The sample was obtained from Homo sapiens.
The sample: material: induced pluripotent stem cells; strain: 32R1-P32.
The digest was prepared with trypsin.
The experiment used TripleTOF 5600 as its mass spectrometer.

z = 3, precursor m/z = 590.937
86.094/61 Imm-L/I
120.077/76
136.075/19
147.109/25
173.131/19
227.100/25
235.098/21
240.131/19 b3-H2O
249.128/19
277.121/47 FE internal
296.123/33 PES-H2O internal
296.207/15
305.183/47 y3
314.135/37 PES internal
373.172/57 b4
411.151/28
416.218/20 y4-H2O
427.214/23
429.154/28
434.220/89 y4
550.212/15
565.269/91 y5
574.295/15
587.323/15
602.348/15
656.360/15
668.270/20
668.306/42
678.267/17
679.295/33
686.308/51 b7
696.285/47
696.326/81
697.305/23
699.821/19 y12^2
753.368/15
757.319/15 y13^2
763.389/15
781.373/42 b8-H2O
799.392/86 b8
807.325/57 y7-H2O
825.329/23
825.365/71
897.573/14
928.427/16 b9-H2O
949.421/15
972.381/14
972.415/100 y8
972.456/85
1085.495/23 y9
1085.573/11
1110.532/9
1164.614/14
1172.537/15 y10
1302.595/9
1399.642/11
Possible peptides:
#1 GSLDPESIFEMMETGK: 0.99
Molecular formula: C75H119N17O28S2
Intensity explained: 50%
Backbone bonds with an ion: 8 of 15
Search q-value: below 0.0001
Source protein: Exosome complex component RRP42 (EXOSC7, Q15024)
Location: 245-260
Species: Homo sapiens
Measured neutral mass: 1769.789 Da
Stretches of unproven order: G1-L3, P5-E6, F9-M11, T14-K16